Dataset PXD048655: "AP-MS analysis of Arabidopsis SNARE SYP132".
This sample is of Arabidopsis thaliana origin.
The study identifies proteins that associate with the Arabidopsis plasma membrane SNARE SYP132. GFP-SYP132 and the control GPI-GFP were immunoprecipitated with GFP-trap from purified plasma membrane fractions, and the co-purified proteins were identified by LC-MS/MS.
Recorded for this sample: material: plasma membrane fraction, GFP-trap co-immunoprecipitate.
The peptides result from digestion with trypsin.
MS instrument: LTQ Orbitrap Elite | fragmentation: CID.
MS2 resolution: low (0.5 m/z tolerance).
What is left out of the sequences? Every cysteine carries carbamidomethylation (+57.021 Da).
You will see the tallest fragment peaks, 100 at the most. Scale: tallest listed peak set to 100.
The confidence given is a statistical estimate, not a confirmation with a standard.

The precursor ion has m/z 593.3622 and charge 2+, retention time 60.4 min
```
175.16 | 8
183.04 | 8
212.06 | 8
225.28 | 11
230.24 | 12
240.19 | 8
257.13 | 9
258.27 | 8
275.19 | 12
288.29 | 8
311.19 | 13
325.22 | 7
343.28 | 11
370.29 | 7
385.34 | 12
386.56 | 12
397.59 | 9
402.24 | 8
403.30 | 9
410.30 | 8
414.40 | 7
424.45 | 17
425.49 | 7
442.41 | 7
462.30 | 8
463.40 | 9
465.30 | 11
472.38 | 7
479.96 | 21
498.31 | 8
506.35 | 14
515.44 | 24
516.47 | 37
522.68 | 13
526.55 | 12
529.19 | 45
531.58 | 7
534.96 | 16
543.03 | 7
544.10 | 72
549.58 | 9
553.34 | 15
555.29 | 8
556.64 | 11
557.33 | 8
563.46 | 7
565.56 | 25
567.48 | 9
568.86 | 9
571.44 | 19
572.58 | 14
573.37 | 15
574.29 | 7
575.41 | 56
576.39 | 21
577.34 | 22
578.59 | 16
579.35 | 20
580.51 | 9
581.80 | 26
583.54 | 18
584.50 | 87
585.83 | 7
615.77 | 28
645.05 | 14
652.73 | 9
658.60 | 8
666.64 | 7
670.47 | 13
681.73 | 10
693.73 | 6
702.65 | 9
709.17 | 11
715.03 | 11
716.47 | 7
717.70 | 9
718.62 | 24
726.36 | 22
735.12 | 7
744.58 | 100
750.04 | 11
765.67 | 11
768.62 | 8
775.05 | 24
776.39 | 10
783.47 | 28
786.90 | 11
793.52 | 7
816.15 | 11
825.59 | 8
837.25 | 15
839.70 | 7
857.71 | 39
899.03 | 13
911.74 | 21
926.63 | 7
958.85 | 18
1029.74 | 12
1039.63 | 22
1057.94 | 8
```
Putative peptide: VGATLEVIQKK
Assignment confidence: confident
Molecular formula: C53H96N14O16 | Calculated monoisotopic mass: 1184.7129 Da | Error: -2.5 ppm | Matched intensity: 36% | Bond coverage: 10 of 10 | Cleavage: one end was not made by the enzyme | Order not shown by the fragments: none
Peak labels:
y2+	275.19
b4-H2O+	311.19
y3-H2O+	385.34
y3+	403.30
a5+	414.40
b5-H2O+	424.45
b5+	442.41
y4+	516.47
y10++	544.10
b6-H2O+	553.34
b6+	571.44
precursor-H2O++	584.50
b7+	670.47
y6+	744.58
b8+	783.47
y7-H2O+	839.70
y7+	857.71
b9+	911.74
y8+	958.85
y9+	1029.74
b10+	1039.63